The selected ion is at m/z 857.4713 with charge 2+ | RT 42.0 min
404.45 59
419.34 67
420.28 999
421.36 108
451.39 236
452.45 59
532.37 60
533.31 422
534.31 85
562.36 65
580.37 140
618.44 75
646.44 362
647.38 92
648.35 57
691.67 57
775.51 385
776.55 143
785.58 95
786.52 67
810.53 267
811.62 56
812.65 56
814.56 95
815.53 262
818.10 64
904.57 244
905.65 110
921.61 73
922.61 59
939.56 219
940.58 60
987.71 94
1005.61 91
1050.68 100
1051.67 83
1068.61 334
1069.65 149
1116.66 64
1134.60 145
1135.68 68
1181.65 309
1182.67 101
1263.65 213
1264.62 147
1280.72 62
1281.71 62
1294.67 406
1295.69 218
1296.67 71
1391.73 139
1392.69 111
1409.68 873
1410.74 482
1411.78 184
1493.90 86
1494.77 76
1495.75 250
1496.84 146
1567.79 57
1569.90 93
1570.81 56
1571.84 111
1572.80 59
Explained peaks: b(1) = 420.28, b(2) = 533.31, y(8) = 1294.67, b(4) = 775.51, b(3) = 646.44, y(6) = 1068.61, y(7) = 1181.65, y(4) = 810.53, b(5) = 904.57, y(1) = 451.39, y(5) = 939.56, y(8) iso1 = 1295.69, b(8) = 1263.65, y(6) iso1 = 1069.65, b(8) iso1 = 1264.62, b(7) = 1134.60, b(4) iso1 = 776.55, y(2) = 580.37, b(5) iso1 = 905.65, b(1) iso1 = 421.36, y(7) iso1 = 1182.67, b(3) iso1 = 647.38, b(6) = 1005.61, b(2) iso1 = 534.31, a(3) = 618.44, y(5)-H2O = 921.61, b(7) iso1 = 1135.68, y(2)-H2O = 562.36, b(7)-H2O = 1116.66, y(5) iso1 = 940.58, y(1) iso1 = 452.45, y(4) iso1 = 811.62
Peptide call: [iTRAQ8plex]-DIIEETEEK[iTRAQ8plex]
Chance of being right: 99%
PTMs: an iTRAQ 8-plex tag on the N-terminus and an iTRAQ 8-plex tag on K9; Formula: C60[13C]14H124N16[15N]2O27; Mass error: -0.8 ppm; Bonds covered: 8 of 8; Protein: UTP20 small subunit processome component (Utp20, F1LXT3); Observed mass: 1712.928 Da

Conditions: Organism(s): Rattus rattus. Sample details: material: INS-1E insulinoma cells; strain: INS-1E. The peptides result from digestion with trypsin. How were the spectra acquired? On LTQ Orbitrap Velos, using CID. The fragment scans are low resolution (about ±0.5 m/z).